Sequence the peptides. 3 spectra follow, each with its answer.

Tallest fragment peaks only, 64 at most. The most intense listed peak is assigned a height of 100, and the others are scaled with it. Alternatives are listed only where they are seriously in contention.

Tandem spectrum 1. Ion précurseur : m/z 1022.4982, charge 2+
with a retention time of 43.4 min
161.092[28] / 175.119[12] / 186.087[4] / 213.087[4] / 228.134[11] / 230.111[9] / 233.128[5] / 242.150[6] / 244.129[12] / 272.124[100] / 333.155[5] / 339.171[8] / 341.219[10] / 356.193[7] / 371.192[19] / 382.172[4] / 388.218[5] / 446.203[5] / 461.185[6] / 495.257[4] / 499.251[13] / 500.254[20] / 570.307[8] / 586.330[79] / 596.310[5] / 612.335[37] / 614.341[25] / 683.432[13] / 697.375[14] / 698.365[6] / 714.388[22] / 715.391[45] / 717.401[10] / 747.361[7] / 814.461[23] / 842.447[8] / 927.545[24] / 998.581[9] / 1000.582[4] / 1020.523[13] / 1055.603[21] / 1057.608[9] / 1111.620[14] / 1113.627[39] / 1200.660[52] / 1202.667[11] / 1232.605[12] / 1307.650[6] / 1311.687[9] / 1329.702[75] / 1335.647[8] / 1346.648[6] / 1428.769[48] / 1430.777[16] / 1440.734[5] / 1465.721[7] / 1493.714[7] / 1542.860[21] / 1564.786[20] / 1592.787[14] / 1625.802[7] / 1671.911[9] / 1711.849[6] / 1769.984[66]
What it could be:
1) TGPYGQIFRPDNFVFGQT - highly likely
Modifications: none
Matched intensity: 10%
Fragment matches:
161.092[28] "?" / 175.119[12] "?" / 186.087[4] "?" / 213.087[4] "?" / 228.134[11] "a3" / 230.111[9] "y2-H2O" / 233.128[5] "?" / 242.150[6] "?" / 244.129[12] "?" / 272.124[100] "?" / 333.155[5] "?" / 339.171[8] "?" / 341.219[10] "?" / 356.193[7] "?" / 371.192[19] "?" / 382.172[4] "?" / 388.218[5] "?" / 446.203[5] "?" / 461.185[6] "?" / 495.257[4] "?" / 499.251[13] "?" / 500.254[20] "?" / 570.307[8] "?" / 586.330[79] "?" / 596.310[5] "?" / 612.335[37] "?" / 614.341[25] "?" / 683.432[13] "?" / 697.375[14] "?" / 698.365[6] "?" / 714.388[22] "?" / 715.391[45] "?" / 717.401[10] "?" / 747.361[7] "b13^2+" / 814.461[23] "?" / 842.447[8] "?" / 927.545[24] "?" / 998.581[9] "?" / 1000.582[4] "?" / 1020.523[13] "b9" / 1055.603[21] "?" / 1057.608[9] "?" / 1111.620[14] "?" / 1113.627[39] "?" / 1200.660[52] "?" / 1202.667[11] "?" / 1232.605[12] "b11" / 1307.650[6] "?" / 1311.687[9] "?" / 1329.702[75] "?" / 1335.647[8] "?" / 1346.648[6] "b12" / 1428.769[48] "?" / 1430.777[16] "?" / 1440.734[5] "y12" / 1465.721[7] "a13" / 1493.714[7] "b13" / 1542.860[21] "?" / 1564.786[20] "a14" / 1592.787[14] "b14" / 1625.802[7] "y14" / 1671.911[9] "?" / 1711.849[6] "?" / 1769.984[66] "?"

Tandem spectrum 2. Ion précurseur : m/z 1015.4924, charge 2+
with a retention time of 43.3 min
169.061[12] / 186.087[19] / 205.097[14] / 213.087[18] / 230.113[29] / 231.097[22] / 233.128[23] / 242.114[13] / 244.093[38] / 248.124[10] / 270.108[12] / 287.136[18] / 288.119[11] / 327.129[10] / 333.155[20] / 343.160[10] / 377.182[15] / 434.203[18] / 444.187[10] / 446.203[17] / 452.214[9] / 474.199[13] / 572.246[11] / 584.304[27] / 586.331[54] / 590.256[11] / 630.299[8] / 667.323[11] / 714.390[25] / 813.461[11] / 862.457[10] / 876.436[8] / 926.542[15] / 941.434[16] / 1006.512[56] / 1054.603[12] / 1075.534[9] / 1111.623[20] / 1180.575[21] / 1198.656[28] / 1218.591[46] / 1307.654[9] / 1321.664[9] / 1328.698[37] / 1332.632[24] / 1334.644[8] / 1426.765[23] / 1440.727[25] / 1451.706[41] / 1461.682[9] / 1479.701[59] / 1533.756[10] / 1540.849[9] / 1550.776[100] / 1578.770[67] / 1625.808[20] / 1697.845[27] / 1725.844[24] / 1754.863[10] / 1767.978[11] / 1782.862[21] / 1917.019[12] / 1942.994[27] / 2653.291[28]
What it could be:
1) SGPYGQIFRPDNFVFGQT - almost certain
Modifications: none
Matched intensity: 60%
Fragment matches:
169.061[12] "?" / 186.087[19] "internal GQ" / 205.097[14] "internal FG" / 213.087[18] "internal PD" / 230.113[29] "y2-H2O" / 231.097[22] "y2-NH3" / 233.128[23] "?" / 242.114[13] "b3" / 244.093[38] "?" / 248.124[10] "y2" / 270.108[12] "?" / 287.136[18] "y3-H2O" / 288.119[11] "y3-NH3" / 327.129[10] "internal PDN" / 333.155[20] "internal FGQ" / 343.160[10] "?" / 377.182[15] "?" / 434.203[18] "y4-H2O" / 444.187[10] "b5-H2O" / 446.203[17] "internal PYGQ" / 452.214[9] "y4" / 474.199[13] "internal PDNF" / 572.246[11] "b6-H2O" / 584.304[27] "?" / 586.331[54] "?" / 590.256[11] "b6" / 630.299[8] "?" / 667.323[11] "?" / 714.390[25] "?" / 813.461[11] "?" / 862.457[10] "?" / 876.436[8] "?" / 926.542[15] "?" / 941.434[16] "?" / 1006.512[56] "b9" / 1054.603[12] "?" / 1075.534[9] "?" / 1111.623[20] "?" / 1180.575[21] "y10" / 1198.656[28] "?" / 1218.591[46] "b11" / 1307.654[9] "?" / 1321.664[9] "?" / 1328.698[37] "?" / 1332.632[24] "b12" / 1334.644[8] "?" / 1426.765[23] "?" / 1440.727[25] "y12" / 1451.706[41] "a13" / 1461.682[9] "b13-H2O" / 1479.701[59] "b13" / 1533.756[10] "?" / 1540.849[9] "?" / 1550.776[100] "y13-H2O" / 1578.770[67] "b14" / 1625.808[20] "y14" / 1697.845[27] "a15" / 1725.844[24] "b15" / 1754.863[10] "a16" / 1767.978[11] "?" / 1782.862[21] "b16" / 1917.019[12] "?" / 1942.994[27] "?" / 2653.291[28] "?"

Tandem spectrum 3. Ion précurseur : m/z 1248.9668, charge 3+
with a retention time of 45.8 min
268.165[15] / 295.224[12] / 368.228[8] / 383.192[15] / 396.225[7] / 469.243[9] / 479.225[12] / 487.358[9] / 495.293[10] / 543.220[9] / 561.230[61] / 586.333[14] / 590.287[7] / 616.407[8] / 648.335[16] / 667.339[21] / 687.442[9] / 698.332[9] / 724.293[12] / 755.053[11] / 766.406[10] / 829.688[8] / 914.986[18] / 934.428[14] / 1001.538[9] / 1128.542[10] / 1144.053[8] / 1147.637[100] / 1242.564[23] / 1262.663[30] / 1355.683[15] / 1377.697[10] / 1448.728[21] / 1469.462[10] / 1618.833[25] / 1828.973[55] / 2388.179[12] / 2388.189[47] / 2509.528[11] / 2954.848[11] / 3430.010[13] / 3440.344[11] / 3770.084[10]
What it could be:
1) VAGGPLGDVTDPIYPGGSFDPLGLADDPDTFAELKVK picked at isotope +1 - highly likely
Modifications: none
Matched intensity: 57%
Fragment matches:
268.165[15] "internal GPL" / 295.224[12] "?" / 368.228[8] "?" / 383.192[15] "internal PLGD" / 396.225[7] "?" / 469.243[9] "?" / 479.225[12] "?" / 487.358[9] "y4" / 495.293[10] "b6" / 543.220[9] "?" / 561.230[61] "internal PGGSFD" / 586.333[14] "?" / 590.287[7] "?" / 616.407[8] "y5" / 648.335[16] "?" / 667.339[21] "b8" / 687.442[9] "y6" / 698.332[9] "?" / 724.293[12] "?" / 755.053[11] "?" / 766.406[10] "b9" / 829.688[8] "?" / 914.986[18] "y17^2+" / 934.428[14] "?" / 1001.538[9] "?" / 1128.542[10] "?" / 1144.053[8] "?" / 1147.637[100] "y10" / 1242.564[23] "?" / 1262.663[30] "y11" / 1355.683[15] "b14" / 1377.697[10] "y12" / 1448.728[21] "y13" / 1469.462[10] "?" / 1618.833[25] "y15" / 1828.973[55] "y17" / 2388.179[12] "?" / 2388.189[47] "?" / 2509.528[11] "?" / 2954.848[11] "?" / 3430.010[13] "?" / 3440.344[11] "?" / 3770.084[10] "?"

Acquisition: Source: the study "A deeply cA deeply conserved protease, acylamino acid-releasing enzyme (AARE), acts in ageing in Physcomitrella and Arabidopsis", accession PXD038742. The sample: organism: Physcomitrella patens. The proteins had been digested by trypsin. Instrument | Q Exactive.